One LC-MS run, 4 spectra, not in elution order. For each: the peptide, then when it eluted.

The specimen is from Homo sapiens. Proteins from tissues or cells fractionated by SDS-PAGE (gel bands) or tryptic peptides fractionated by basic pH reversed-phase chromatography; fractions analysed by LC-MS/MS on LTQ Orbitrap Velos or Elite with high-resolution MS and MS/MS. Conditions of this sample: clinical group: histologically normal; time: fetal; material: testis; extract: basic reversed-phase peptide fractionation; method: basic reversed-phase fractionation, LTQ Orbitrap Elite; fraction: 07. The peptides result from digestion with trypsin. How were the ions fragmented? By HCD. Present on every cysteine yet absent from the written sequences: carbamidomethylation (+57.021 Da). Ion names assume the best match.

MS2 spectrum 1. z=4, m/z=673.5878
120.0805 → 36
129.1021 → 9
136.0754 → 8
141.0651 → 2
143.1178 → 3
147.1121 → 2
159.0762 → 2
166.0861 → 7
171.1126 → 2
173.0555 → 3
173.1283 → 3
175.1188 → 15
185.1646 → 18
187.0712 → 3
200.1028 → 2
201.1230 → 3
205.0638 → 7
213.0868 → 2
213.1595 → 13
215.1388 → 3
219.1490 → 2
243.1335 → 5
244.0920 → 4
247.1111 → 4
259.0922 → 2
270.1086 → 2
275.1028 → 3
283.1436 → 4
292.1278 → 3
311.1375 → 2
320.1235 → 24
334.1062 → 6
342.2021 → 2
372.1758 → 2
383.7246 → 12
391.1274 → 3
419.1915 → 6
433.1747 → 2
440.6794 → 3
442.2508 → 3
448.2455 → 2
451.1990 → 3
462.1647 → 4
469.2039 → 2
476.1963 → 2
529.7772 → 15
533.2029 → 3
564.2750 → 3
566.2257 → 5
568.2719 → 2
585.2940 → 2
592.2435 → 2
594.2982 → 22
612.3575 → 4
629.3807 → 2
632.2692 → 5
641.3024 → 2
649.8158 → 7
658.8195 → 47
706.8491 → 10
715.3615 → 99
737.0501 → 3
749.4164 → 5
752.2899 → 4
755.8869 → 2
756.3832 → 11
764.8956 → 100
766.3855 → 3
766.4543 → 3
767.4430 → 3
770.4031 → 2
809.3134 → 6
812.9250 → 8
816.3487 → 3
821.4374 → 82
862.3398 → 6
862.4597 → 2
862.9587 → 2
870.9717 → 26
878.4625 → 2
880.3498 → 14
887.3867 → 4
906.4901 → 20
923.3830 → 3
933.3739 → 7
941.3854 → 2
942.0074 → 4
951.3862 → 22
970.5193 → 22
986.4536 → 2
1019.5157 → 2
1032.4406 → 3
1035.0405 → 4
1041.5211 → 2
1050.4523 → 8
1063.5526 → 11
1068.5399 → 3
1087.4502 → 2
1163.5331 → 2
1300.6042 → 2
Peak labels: 175.1188 [y1+ +R], 629.3807 [y5+], 383.7246 [y6++ +H], 448.2455 [y7++ +E], 529.7772 [y8++ +Y], 594.2982 [y9++ +E], 658.8195 [y10++ +E], 715.3615 [y11++ +L], 764.8956 [y12++ +V], 821.4374 [y13++ +L], 870.9717 [y14++ +V], 906.4901 [y15++ +A], 942.0074 [y16++ +A], 970.5193 [y17++ +G], 1035.0405 [y18++ +E], 1063.5526 [y19++ +G], 173.0555 [b2+ +DG], 320.1235 [b3+ +F], 419.1915 [b4+ +V], 566.2257 [b5+ +M[Oxidation]], 752.2899 [b7+ +GE], 809.3134 [b8+ +G], 880.3498 [b9+ +A], 951.3862 [b10+ +A], 1050.4523 [b11+ +V], 1163.5331 [b12+ +L], 442.2508 [y3-NH3+], 612.3575 [y5-NH3+], 749.4164 [y6-NH3+], 878.4625 [y7-NH3+], 1041.5211 [y8-NH3+], 585.2940 [y9-H2O++], 649.8158 [y10-H2O++], 706.8491 [y11-NH3++], 755.8869 [y12-H2O++], 756.3832 [y12-NH3++], 812.9250 [y13-NH3++], 862.4597 [y14-NH3++], 816.3487 [b9-CH4SO+], 862.3398 [b9-H2O+], 887.3867 [b10-CH4SO+], 933.3739 [b10-H2O+], 986.4536 [b11-CH4SO+], 1032.4406 [b11-H2O+], 292.1278 [a3+], 143.1178 [internal AV-CO], 159.0762 [internal GE-CO], 171.1126 [internal AV], 185.1646 [internal VL-CO], 187.0712 [internal GE], 200.1028 [internal GAA], 205.0638 [internal M[Oxidation]G], 213.1595 [internal VL], 215.1388 [internal LE-CO], 243.1335 [internal LE], 244.0920 [internal GEG], 247.1111 [internal VM[Oxidation]], 259.0922 [internal EE], 334.1062 [internal M[Oxidation]GE], 342.2021 [internal VLE], 372.1758 [internal LEE], 391.1274 [internal M[Oxidation]GEG], 433.1747 [internal VM[Oxidation]GE], 451.1990 [internal GFVM[Oxidation]], 120.0805 [immonium F], 136.0754 [immonium Y], 862.9587 [y14-NH3++ isotope]
Suggested sequence: DGFVM[Oxidation]GEGAAVLVLEEYEHAVQRR
Conf.: 0.99
Also possible: none found
Recorded at 65.7 min

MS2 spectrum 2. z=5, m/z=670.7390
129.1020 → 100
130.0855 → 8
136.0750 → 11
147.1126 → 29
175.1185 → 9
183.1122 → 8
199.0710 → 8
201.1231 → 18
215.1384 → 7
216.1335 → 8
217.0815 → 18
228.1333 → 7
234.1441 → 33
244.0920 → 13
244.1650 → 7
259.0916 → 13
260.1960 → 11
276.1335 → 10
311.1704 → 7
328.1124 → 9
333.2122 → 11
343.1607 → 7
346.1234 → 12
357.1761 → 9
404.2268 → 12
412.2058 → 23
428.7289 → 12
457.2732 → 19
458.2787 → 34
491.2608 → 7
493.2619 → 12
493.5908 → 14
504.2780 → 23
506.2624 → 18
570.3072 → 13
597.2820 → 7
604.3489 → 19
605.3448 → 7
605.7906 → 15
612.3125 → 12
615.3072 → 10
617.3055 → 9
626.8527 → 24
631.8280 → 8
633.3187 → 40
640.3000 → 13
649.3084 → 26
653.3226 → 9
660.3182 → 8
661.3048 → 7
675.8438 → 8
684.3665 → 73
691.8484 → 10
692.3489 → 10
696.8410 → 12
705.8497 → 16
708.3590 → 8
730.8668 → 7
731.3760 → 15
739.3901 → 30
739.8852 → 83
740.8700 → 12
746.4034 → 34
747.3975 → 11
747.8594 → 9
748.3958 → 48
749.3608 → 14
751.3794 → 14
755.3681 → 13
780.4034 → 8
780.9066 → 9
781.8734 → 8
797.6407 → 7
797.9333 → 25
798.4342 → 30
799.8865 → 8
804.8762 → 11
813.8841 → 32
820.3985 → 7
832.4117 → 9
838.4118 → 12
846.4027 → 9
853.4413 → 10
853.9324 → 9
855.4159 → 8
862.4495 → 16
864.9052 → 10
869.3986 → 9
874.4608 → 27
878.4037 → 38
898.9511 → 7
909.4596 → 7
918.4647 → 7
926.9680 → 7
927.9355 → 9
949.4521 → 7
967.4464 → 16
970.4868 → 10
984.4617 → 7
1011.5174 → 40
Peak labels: 147.1126 [y1+ +K], 234.1441 [y2+ +S], 333.2122 [y3+ +V], 504.2780 [y5+ +GN], 633.3187 [y6+ +E], 746.4034 [y7+ +I], 874.4608 [y8+ +Q], 1011.5174 [y9+ +H], 506.2624 [y9++], 570.3072 [y10++ +K], 626.8527 [y11++ +L], 684.3665 [y12++ +D], 748.3958 [y13++ +Q], 797.9333 [y14++ +V], 862.4495 [y15++ +E], 926.9680 [y16++ +E], 970.4868 [y17++ +S], 404.2268 [b3+ +KFQ], 491.2608 [b4+ +S], 604.3489 [b5+ +L], 751.3794 [b6+ +M[Oxidation]], 838.4118 [b7+ +S], 967.4464 [b8+ +E], 605.7906 [b10++ +KD], 649.3084 [b11++ +S], 705.8497 [b12++ +L], 749.3608 [b13++ +S], 813.8841 [b14++ +E], 878.4037 [b15++ +E], 927.9355 [b16++ +V], 129.1020 [y1-H2O+], 130.0855 [y1-NH3+], 216.1335 [y2-H2O+], 615.3072 [y6-H2O+], 428.7289 [y8-H2O++], 739.3901 [y13-H2O++], 739.8852 [y13-NH3++], 853.4413 [y15-H2O++], 853.9324 [y15-NH3++], 918.4647 [y16-NH3++], 820.3985 [b7-H2O+], 597.2820 [b10-NH3++], 640.3000 [b11-H2O++], 696.8410 [b12-H2O++], 804.8762 [b14-H2O++], 869.3986 [b15-H2O++], 183.1122 [internal SL-H2O], 199.0710 [internal SE-H2O], 201.1231 [internal SL], 217.0815 [internal SE], 228.1333 [internal VQ], 244.0920 [internal QD], 259.0916 [internal EE], 276.1335 [internal FQ], 328.1124 [internal SEE-H2O], 343.1607 [internal VQD], 346.1234 [internal SEE], 357.1761 [internal EVQ], 798.4342 [y14++ isotope]
Suggested sequence: KFQSLM[Oxidation]SEKDSLSEEVQDLKHQIEGNVSK
Conf.: 0.99
Also possible: none found
Recorded at 53.4 min

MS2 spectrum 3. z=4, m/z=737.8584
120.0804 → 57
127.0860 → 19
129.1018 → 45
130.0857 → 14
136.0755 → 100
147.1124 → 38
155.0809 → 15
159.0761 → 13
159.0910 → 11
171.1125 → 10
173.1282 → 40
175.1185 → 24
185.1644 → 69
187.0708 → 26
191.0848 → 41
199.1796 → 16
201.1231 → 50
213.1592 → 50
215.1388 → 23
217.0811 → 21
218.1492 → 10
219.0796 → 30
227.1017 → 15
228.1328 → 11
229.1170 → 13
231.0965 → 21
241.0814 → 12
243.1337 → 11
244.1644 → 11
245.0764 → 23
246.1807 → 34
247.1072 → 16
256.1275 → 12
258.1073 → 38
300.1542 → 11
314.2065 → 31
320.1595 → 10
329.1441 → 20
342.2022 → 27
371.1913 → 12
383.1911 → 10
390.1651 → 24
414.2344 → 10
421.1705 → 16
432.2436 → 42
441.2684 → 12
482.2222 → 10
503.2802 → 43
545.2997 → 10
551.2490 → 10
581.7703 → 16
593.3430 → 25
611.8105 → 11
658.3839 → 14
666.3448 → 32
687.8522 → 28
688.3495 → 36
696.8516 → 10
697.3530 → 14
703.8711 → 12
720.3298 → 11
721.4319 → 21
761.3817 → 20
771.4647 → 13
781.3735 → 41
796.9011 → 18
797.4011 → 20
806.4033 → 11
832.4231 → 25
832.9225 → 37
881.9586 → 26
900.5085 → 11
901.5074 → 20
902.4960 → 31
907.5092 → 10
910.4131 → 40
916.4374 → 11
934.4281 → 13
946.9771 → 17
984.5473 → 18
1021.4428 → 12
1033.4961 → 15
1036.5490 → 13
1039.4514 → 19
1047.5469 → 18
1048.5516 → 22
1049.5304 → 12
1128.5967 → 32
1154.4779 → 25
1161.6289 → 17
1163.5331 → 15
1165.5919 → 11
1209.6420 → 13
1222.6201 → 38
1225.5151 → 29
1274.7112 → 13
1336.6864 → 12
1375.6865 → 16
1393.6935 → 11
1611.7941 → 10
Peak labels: 147.1124 [y1+ +K], 246.1807 [y2+ +V], 432.2436 [y4+ +GE], 503.2802 [y5+ +A], 666.3448 [y6+ +Y], 781.3735 [y7+ +D], 910.4131 [y8+ +E], 1039.4514 [y9+ +E], 1154.4779 [y10+ +D], 1225.5151 [y11+ +A], 213.1592 [b2+ +VL], 342.2022 [b3+ +E], 441.2684 [b4+ +V], 902.4960 [b8+], 1128.5967 [b10+ +PE], 696.8516 [b12++ +YT], 129.1018 [y1-H2O+], 130.0857 [y1-NH3+], 414.2344 [y4-H2O+], 1021.4428 [y9-H2O+], 1375.6865 [b12-NH3+], 687.8522 [b12-H2O++], 688.3495 [b12-NH3++], 761.3817 [b13-H2O++], 796.9011 [b14-H2O++], 797.4011 [b14-NH3++], 946.9771 [b17-NH3++], 185.1644 [a2+], 314.2065 [a3+], 159.0761 [internal AD-CO], 171.1125 [internal VA], 187.0708 [internal AD], 201.1231 [internal EV-CO], 215.1388 [internal LE-CO], 217.0811 [internal DE-CO], 227.1017 [internal PE], 229.1170 [internal EV], 243.1337 [internal LE], 245.0764 [internal DE], 258.1073 [internal AGE], 300.1542 [internal EVA], 320.1595 [internal TFA], 371.1913 [internal AIAD], 390.1651 [internal PEY], 421.1705 [internal YAGE], 120.0804 [immonium F], 136.0755 [immonium Y], 697.3530 [b12++ isotope]
Suggested sequence: VLEVAKDFPEYTFAIADEEDYAGEVK
Conf.: 0.99
Also possible: none found
Recorded at 61.5 min

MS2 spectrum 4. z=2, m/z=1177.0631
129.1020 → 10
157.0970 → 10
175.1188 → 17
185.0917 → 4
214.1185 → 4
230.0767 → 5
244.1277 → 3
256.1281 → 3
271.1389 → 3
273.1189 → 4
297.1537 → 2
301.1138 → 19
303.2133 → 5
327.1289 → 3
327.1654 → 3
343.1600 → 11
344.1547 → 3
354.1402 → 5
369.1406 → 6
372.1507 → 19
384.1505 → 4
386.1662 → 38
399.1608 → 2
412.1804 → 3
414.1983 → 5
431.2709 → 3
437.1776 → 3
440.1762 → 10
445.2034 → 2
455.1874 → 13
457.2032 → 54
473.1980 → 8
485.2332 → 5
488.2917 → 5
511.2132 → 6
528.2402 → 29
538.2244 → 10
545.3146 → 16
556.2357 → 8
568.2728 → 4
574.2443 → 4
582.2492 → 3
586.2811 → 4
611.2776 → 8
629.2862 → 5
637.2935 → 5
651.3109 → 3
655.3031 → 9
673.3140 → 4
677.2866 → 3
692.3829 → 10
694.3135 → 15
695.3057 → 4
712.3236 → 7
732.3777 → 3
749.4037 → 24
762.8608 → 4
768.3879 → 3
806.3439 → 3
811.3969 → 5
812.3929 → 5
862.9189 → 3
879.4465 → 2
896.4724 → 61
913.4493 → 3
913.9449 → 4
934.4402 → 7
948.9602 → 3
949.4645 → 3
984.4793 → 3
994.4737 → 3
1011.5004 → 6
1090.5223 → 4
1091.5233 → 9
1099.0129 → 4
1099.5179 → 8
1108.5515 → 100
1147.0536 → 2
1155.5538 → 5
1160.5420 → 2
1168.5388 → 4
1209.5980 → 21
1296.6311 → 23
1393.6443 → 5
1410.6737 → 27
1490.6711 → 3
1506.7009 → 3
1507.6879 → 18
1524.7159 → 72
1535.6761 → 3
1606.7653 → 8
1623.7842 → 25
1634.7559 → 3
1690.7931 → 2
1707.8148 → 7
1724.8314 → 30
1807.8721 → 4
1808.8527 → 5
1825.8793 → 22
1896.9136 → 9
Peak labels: 175.1188 [y1+ +R], 303.2133 [y2+ +K], 431.2709 [y3+ +Q], 488.2917 [y4+ +G], 545.3146 [y5+ +G], 692.3829 [y6+ +F], 749.4037 [y7+ +G], 896.4724 [y8+ +F], 1011.5004 [y9+ +D], 1108.5515 [y10+ +P], 1209.5980 [y11+ +T], 1296.6311 [y12+ +S], 1410.6737 [y13+ +N], 1524.7159 [y14+ +N], 762.8608 [y14++], 1623.7842 [y15+ +V], 812.3929 [y15++], 1724.8314 [y16+ +T], 862.9189 [y16++], 1825.8793 [y17+ +T], 913.4493 [y17++], 1896.9136 [y18+ +A], 948.9602 [y18++], 984.4793 [y19++ +A], 1099.0129 [y22++ +GGD], 157.0970 [b1+ +[Carbamyl]-I], 214.1185 [b2+ +G], 271.1389 [b3+ +G], 386.1662 [b4+ +D], 457.2032 [b5+ +A], 528.2402 [b6+ +A], 629.2862 [b7+ +T], 732.3777 [y7-NH3+], 879.4465 [y8-NH3+], 994.4737 [y9-NH3+], 1091.5233 [y10-NH3+], 1393.6443 [y13-NH3+], 1506.7009 [y14-H2O+], 1507.6879 [y14-NH3+], 1606.7653 [y15-NH3+], 1707.8148 [y16-NH3+], 1807.8721 [y17-H2O+], 1808.8527 [y17-NH3+], 611.2776 [b7-H2O+], 712.3236 [b8-H2O+], 811.3969 [b9-H2O+], 129.1020 [a1+], 1168.5388 [precursor-NH3++], 230.0767 [internal GGD], 244.1277 [internal AAT], 301.1138 [internal GGDA], 913.9449 [y17++ isotope], 949.4645 [y18++ isotope], 1099.5179 [y22++ isotope]
Suggested sequence: [Carbamyl]-IGGDAATTVNNSTPDFGFGGQKR
Conf.: 0.99
Also possible: none found
Recorded at 47.3 min